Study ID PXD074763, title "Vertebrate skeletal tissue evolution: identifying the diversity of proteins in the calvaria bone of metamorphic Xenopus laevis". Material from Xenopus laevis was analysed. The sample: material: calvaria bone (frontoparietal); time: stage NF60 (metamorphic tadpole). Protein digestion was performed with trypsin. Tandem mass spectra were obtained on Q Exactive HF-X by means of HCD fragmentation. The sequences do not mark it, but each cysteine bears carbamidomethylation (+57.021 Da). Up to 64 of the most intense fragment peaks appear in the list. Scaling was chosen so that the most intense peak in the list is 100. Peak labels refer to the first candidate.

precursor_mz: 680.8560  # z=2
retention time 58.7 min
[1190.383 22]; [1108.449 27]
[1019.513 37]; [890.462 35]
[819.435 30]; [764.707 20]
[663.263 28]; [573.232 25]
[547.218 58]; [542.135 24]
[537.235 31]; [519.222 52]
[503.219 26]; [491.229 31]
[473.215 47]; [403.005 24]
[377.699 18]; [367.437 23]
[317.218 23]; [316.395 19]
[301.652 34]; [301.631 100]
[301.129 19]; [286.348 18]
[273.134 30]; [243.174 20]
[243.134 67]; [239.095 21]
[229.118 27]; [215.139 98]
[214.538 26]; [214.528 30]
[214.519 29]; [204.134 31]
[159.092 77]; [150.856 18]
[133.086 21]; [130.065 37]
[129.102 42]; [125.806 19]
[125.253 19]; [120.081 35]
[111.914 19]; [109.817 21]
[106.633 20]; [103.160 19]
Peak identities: 204.134 -> y(2) +GK | 317.218 -> y(3) +L | 819.435 -> y(7) | 890.462 -> y(8) +A | 1019.513 -> y(9) +E | 243.134 -> b(2) +EL | 129.102 -> y(1)-H2O | 215.139 -> a(2) | 503.219 -> int. MEEL
Best candidate: ELVEAMEELLGK
ID confidence: confident
Chemical formula: C59H101N13O21S
Share of listed intensity explained: 26%
Backbone bonds with an ion: 6 of 11
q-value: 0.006
Neutral mass: 1359.697 Da